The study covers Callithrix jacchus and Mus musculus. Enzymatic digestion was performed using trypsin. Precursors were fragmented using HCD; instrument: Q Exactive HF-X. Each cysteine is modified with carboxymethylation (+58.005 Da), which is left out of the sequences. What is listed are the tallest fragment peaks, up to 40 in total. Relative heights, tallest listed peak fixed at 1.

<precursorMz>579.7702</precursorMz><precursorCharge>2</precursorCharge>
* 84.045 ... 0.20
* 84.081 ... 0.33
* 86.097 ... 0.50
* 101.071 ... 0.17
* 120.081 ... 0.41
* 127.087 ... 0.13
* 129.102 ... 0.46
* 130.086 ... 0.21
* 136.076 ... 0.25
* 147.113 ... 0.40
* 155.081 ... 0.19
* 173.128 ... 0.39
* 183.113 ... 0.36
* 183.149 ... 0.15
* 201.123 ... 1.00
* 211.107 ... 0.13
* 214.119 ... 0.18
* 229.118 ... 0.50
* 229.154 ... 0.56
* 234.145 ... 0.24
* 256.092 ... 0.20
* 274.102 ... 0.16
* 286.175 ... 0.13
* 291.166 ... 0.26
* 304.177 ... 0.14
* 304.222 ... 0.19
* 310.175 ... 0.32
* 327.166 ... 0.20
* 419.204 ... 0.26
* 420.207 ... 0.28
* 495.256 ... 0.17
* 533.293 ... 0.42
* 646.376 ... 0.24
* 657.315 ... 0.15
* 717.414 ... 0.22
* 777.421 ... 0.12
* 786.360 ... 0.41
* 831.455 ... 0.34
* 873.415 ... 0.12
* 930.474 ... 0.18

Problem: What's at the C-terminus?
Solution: K (lysine).

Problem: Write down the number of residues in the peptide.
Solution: A total of 10 residues.

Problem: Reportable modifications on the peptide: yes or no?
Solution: No, none to report.

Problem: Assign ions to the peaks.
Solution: {"y1-H2O": 129.102, "y6": 786.360, "Imm-F": 120.081, "y1": 147.113, "Imm-K-NH3": 84.081, "y2": 310.175, "Imm-Y": 136.076, "y1-NH3": 130.086, "b3-H2O": 256.092, "Imm-E-H2O": 84.045, "b3": 274.102, "y5": 657.315}

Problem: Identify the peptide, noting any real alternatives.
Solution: GDTVEEAFYK - very high, 99%

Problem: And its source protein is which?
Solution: Beta-adducin (Add2, Q9QYB8, Mus musculus), residues 296 to 305; number of other genes with the same peptide: 1.

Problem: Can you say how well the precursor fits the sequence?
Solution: With a calculated m/z of 579.7693, the error comes to +1.5 ppm.

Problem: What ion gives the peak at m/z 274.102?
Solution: Identity of m/z 274.102: b3 - the first 3 residues (GDT), charge 1+.

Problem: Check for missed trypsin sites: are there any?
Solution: There are none.